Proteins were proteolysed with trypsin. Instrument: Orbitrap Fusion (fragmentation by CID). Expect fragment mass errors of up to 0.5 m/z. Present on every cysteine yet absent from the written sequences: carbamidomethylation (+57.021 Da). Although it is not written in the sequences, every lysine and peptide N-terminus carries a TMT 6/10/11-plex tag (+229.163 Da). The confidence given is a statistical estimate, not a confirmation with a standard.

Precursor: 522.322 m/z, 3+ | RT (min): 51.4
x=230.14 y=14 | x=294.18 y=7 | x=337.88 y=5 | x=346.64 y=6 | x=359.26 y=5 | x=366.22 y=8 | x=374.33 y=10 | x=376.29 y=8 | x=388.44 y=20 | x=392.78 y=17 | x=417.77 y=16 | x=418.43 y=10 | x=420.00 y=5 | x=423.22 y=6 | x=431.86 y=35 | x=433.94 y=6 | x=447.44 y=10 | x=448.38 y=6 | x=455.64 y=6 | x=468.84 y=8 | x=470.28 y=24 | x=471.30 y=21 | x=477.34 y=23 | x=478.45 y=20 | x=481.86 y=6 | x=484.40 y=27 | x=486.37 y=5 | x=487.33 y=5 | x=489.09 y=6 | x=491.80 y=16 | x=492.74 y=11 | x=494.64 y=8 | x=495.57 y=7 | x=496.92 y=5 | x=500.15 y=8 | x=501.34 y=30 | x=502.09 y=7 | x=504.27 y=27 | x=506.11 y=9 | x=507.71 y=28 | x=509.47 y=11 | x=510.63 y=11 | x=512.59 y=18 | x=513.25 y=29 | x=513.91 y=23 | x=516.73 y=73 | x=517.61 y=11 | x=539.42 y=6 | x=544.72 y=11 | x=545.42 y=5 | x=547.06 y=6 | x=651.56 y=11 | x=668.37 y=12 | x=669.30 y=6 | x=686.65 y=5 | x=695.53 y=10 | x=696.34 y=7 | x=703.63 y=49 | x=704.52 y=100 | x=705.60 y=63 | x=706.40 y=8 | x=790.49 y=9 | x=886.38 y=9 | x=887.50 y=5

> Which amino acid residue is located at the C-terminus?
Lysine, symbol K.

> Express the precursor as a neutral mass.
Taking the proton mass 1.00728 off the m/z and then multiplying by 3 gives 1563.944 Da.

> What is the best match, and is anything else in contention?
KSTSPETK
Estimated probability: 0.99
Other contenders: none

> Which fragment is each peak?
| m/z | ion |
|---|---|
| 516.73 | p-H2O 3+ |
| 703.63 | y(4) |
| 431.86 | b(4) 2+ |
| 477.34 | y(2) |
| 388.44 | b(3) 2+ |
| 544.72 | b(6) 2+ |
| 790.49 | y(5) |
| 376.29 | y(1) |
| 294.18 | b(1) 2+ |
| 337.88 | b(2) 2+ |
| 359.26 | y(1)-NH3 |